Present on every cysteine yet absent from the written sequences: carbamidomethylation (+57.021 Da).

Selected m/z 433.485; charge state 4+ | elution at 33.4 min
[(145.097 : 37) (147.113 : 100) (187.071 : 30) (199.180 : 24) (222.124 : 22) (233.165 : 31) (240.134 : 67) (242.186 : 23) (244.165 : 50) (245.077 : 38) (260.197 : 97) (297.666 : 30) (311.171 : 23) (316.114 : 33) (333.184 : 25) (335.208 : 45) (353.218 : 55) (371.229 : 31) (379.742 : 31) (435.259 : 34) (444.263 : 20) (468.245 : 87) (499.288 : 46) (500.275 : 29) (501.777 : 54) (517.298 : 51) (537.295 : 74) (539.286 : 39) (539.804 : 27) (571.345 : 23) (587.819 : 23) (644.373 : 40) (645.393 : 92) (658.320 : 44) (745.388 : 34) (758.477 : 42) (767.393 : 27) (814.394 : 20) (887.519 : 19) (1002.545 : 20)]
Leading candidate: EKLDATADEIKQEIK (99%)
Mods: none
Molecular formula: C74H127N19O28
Intensity explained: 69%
Cleavages seen: 10 of 14
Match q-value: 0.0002
Neutral mass: 1729.911 Da
Peaks accounted for:
| m/z | ion |
|---|---|
| 147.113 | y1 |
| 187.071 | DA internal |
| 240.134 | b2-H2O |
| 242.186 | y2-H2O |
| 245.077 | DE internal |
| 260.197 | y2 |
| 316.114 | ADE internal |
| 353.218 | b3-H2O |
| 371.229 | b3 |
| 379.742 | y6^2 |
| 435.259 | y7-H2O^2 |
| 444.263 | y7^2 |
| 468.245 | b4-H2O |
| 499.288 | y4-H2O |
| 500.275 | y4-NH3 |
| 501.777 | y8^2 |
| 517.298 | y4 |
| 537.295 | y9^2 |
| 539.286 | b5-H2O |
| 587.819 | y10^2 |
| 645.393 | y5 |
| 758.477 | y6 |
| 887.519 | y7 |
| 1002.545 | y8 |

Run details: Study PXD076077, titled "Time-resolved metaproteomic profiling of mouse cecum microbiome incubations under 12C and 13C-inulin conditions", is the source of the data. Protease: trypsin. For these measurements the instrument was Orbitrap Fusion and fragmentation was done by HCD.